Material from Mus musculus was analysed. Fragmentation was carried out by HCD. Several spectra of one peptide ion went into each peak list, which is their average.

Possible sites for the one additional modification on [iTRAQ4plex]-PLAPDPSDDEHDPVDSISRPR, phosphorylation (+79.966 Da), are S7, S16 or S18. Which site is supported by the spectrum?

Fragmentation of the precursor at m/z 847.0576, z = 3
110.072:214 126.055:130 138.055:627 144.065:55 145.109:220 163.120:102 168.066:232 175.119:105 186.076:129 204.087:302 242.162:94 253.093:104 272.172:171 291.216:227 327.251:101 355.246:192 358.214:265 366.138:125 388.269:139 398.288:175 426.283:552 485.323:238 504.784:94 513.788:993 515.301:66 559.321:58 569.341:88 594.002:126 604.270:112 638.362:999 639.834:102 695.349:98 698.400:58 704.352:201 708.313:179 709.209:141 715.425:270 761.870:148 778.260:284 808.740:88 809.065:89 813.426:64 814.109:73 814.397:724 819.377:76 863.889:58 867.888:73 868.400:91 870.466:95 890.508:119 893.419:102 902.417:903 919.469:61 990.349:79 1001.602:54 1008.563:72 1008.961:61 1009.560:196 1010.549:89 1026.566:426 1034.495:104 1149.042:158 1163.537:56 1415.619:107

The location is S7: [iTRAQ4plex]-PLAPDPS[Phospho]DDEHDPVDSISRPR. A fit to y9^2 at 513.788, y6 at 715.425 and y9 at 1026.566 is obtained with S7 and not with S16. The site that agrees with y9^2 at 513.788, y6 at 715.425 and y9 at 1026.566 is S7 and not S18.

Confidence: high
Marked peaks:
y1	175.119
y2	272.172
y4	515.301
y6	715.425
y6^2	358.214
y9	1026.566
y9^2	513.788
y11^2	639.834
y12^2	704.352
y13^2	761.870
y14^2	819.377
b1	242.162
b2	355.246
b3	426.283
b5	638.362
b7	902.417
y6-NH3	698.400
y7-NH3	813.426
y9-H2O	1008.563
y9-H2O^2	504.784
y12-H2O^2	695.349
b8-H3PO4	919.469
b9-H3PO4	1034.495
b10-H3PO4	1163.537
b12-H3PO4	1415.619
b12-H3PO4^2	708.313
b15-H3PO4^2	863.889
a2	327.251
a3	398.288
precursor-H3PO4^3	814.397
internal HD	253.093
imm H	110.072
tag ion	145.109